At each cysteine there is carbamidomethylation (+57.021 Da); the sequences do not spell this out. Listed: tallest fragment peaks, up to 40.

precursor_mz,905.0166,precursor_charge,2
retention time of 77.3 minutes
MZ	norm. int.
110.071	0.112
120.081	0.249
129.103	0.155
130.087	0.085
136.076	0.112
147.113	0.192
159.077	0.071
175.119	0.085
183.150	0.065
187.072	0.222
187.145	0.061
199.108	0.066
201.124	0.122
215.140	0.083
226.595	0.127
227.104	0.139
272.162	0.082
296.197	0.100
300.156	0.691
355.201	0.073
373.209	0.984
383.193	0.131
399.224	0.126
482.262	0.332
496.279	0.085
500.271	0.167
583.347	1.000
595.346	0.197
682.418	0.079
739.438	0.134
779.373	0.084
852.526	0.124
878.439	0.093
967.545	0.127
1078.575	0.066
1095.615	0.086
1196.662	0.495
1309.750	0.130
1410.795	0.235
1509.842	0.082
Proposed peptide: DAIVTITQDLGVPLPEK [90%]
Calculated mass: 1807.9931 Da
Error: +14.1 ppm
Intensity explained: 84%
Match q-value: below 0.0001
From protein: Protein TAB2 homolog, chloroplastic (ATAB2, Q9SFB3)
Observed mass: 1808.019 Da
Ions assigned: {"129.103": "y1-H2O", "130.087": "y1-NH3", "147.113": "y1", "159.077": "a2", "187.072": "b2", "187.145": "internal TI-CO", "199.108": "internal PE-CO", "201.124": "internal VT", "215.140": "internal TI", "227.104": "internal PE", "272.162": "a3", "300.156": "b3", "355.201": "y3-H2O", "373.209": "y3", "399.224": "b4", "482.262": "b5-H2O", "500.271": "b5", "583.347": "y5", "595.346": "b6-H2O", "682.418": "y6", "739.438": "y7", "852.526": "y8", "967.545": "y9", "1078.575": "y10-NH3", "1095.615": "y10", "1196.662": "y11", "1309.750": "y12", "1410.795": "y13", "1509.842": "y14"}

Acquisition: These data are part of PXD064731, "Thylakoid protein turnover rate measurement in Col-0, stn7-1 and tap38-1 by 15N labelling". Species: Arabidopsis thaliana. Experimental condition: strain: Col-0; genotype: wild type; treatment: 15N metabolic labelling. The proteins underwent trypsin digestion. Which instrument and fragmentation? Orbitrap Exploris 240 and HCD.